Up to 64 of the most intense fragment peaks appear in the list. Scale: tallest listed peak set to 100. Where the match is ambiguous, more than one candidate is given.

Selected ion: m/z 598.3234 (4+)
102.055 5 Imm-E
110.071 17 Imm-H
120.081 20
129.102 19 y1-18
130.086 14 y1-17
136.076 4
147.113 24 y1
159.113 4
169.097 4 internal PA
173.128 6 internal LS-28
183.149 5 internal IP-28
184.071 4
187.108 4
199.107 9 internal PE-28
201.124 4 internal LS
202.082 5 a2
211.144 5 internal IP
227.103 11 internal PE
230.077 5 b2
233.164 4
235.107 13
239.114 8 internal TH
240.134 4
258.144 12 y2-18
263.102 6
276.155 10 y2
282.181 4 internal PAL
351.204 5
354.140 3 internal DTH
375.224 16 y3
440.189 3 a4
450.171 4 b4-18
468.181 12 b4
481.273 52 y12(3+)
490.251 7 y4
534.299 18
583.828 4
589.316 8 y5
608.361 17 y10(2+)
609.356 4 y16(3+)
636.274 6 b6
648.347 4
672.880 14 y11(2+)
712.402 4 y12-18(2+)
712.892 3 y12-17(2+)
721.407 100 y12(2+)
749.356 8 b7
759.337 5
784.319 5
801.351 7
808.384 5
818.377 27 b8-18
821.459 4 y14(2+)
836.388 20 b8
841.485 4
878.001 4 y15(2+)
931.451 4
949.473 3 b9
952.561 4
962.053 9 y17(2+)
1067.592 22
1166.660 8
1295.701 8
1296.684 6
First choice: NDTHPALSIPELMRILVDVEK
Confidence: firm
Modified residues: none | Monoisotopic mass: 2389.2675 Da | Mass error: -1.3 ppm | Protein match: Glycogen phosphorylase, brain form (PYGB, P11216) | Position in protein: 339-359

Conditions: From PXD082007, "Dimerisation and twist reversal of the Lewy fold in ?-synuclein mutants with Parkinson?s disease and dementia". Origin (species): Homo sapiens. Conditions of this sample: material: brain; extract: sarkosyl-insoluble fraction; method: label-free LC-MS/MS, Q Exactive Plus. Cleaved with trypsin. MS2 fragmentation method: HCD.